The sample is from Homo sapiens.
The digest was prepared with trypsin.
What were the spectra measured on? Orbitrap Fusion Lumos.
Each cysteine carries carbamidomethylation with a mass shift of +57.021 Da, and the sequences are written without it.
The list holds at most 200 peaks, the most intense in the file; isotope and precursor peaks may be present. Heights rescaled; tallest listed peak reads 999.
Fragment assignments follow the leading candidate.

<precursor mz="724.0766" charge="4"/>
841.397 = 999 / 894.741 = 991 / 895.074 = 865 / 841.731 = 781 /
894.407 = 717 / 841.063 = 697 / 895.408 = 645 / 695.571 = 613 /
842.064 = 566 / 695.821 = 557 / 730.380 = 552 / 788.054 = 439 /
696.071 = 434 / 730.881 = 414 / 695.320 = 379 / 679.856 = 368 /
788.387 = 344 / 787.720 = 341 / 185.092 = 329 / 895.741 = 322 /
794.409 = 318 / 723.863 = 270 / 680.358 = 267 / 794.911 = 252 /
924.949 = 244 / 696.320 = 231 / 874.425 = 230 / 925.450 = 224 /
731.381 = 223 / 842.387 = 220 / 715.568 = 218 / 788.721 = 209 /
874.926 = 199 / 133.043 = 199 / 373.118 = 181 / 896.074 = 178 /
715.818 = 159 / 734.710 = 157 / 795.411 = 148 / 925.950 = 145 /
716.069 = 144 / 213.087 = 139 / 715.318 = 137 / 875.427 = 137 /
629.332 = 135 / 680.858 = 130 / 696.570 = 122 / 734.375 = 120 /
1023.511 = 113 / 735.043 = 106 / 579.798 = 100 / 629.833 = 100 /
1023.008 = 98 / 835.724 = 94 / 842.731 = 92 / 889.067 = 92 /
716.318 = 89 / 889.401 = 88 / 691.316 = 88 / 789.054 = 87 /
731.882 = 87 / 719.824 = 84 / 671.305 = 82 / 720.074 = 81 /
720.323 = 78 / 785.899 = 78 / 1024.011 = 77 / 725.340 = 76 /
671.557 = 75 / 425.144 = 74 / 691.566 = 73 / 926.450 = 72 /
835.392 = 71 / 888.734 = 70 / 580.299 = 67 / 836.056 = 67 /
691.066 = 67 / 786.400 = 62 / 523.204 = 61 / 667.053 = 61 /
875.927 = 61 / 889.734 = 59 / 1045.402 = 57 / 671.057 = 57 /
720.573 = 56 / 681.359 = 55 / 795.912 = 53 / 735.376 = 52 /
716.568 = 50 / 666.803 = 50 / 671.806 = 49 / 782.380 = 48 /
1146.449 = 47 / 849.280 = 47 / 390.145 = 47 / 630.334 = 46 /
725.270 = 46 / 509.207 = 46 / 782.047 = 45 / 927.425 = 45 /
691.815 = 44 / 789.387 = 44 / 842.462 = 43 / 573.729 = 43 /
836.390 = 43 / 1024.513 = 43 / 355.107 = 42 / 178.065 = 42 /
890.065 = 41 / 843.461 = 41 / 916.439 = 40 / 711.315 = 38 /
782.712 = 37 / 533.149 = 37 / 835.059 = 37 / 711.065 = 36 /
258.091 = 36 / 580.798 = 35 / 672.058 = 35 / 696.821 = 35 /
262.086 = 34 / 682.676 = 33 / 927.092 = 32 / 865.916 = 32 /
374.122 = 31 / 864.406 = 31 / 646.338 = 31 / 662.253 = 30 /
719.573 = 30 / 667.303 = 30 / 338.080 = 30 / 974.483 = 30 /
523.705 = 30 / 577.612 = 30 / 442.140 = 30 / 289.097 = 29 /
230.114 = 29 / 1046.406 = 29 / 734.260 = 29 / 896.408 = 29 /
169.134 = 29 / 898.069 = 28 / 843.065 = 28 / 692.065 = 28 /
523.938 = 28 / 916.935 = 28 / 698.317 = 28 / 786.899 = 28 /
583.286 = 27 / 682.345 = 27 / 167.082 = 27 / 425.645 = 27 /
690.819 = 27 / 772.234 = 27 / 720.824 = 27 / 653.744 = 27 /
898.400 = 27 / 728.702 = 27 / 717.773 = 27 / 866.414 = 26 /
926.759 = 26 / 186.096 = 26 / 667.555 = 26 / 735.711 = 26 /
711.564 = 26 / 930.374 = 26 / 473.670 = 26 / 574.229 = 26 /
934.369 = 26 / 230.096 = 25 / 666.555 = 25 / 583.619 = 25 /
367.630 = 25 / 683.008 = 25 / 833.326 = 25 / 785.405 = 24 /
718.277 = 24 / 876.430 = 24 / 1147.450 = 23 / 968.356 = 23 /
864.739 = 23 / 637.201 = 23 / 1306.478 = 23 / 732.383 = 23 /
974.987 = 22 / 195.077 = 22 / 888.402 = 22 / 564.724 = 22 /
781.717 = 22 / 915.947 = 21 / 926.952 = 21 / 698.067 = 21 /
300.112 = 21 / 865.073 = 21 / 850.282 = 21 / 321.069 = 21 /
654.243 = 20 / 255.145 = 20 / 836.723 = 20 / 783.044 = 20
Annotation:
imm C(cam): 133.043
a2: 185.092
a2 iso1: 186.096
b2-H2O: 195.077
b2: 213.087
int PC-CO: 230.096
int QT: 230.114
int PC: 258.091
int TC: 262.086
int CQ: 289.097
int CC: 321.069
b3-H2O: 355.107
b3: 373.118
b3 iso1: 374.122
int TCQ: 390.145
b6(2+): 425.144
b6(2+) iso1: 425.645
b7(2+): 473.670
b8(2+): 523.204
b8(2+) iso1: 523.705
b4: 533.149
b9-H2O(2+): 564.724
b9(2+): 573.729
b9(2+) iso1: 574.229
y9(2+): 579.798
y9(2+) iso1: 580.299
y9(2+) iso2: 580.798
y14(3+): 583.286
y14(3+) iso1: 583.619
y10(2+): 629.332
y10(2+) iso1: 629.833
y10(2+) iso2: 630.334
int CCCR: 637.201
y5: 646.338
b10(2+): 653.744
b10(2+) iso1: 654.243
y21(4+): 671.057
y21(4+) iso1: 671.305
y21(4+) iso2: 671.557
y21(4+) iso3: 671.806
y11(2+): 679.856
y11(2+) iso1: 680.358
y11(2+) iso2: 680.858
y11(2+) iso3: 681.359
y17(3+): 682.345
y17(3+) iso1: 682.676
y17(3+) iso2: 683.008
y22(4+): 695.320
y22(4+) iso1: 695.571
y22(4+) iso2: 695.821
y22(4+) iso3: 696.071
b11(2+): 717.773
b11(2+) iso1: 718.277
prec-H2O(4+): 719.573
prec-NH3(4+): 719.824
prec-NH3(4+) iso1: 720.074
prec-NH3(4+) iso2: 720.323
prec-NH3(4+) iso3: 720.573
y12(2+): 730.380
y12(2+) iso1: 730.881
y12(2+) iso2: 731.381
y12(2+) iso3: 731.882
y18(3+): 734.375
y18(3+) iso1: 734.710
y18(3+) iso2: 735.043
y18(3+) iso3: 735.376
y13-H2O(2+): 785.405
y13-NH3(2+): 785.899
y13-NH3(2+) iso1: 786.400
y13-NH3(2+) iso2: 786.899
y19(3+): 787.720
y19(3+) iso1: 788.054
y19(3+) iso2: 788.387
y19(3+) iso3: 788.721
y13(2+): 794.409
y13(2+) iso1: 794.911
y13(2+) iso2: 795.411
y13(2+) iso3: 795.912
y20(3+): 841.063
y20(3+) iso1: 841.397
y20(3+) iso2: 841.731
y20(3+) iso3: 842.064
y7: 842.462
y7 iso1: 843.461
b6: 849.280
b6 iso1: 850.282
y14-NH3(2+): 865.916
y14-NH3(2+) iso1: 866.414
y14(2+): 874.425
y14(2+) iso1: 874.926
y14(2+) iso2: 875.427
y14(2+) iso3: 875.927
y21(3+): 894.407
y21(3+) iso1: 894.741
y21(3+) iso2: 895.074
y21(3+) iso3: 895.408
y15-H2O(2+): 915.947
y15-NH3(2+): 916.439
y15-NH3(2+) iso1: 916.935
y15(2+): 924.949
y15(2+) iso1: 925.450
y15(2+) iso2: 925.950
y15(2+) iso3: 926.450
y22(3+): 926.759
y22(3+) iso1: 927.092
y22(3+) iso2: 927.425
y16(2+): 974.483
y16(2+) iso1: 974.987
y17(2+): 1023.008
y17(2+) iso1: 1023.511
y17(2+) iso2: 1024.011
y17(2+) iso3: 1024.513
b8: 1045.402
b8 iso1: 1046.406
b9: 1146.449
b9 iso1: 1147.450
b10: 1306.478
Ranked matches:
- DPCCCRPVTCQTTVCRPVTCVPR[+14.0157] - weak, 55%
- DPCCCRPVTCQTTVCR[+14.0157]PVTCVPR - very weak, 15%
The peaks do not settle the modification site.
Observed mass: 2892.277 Da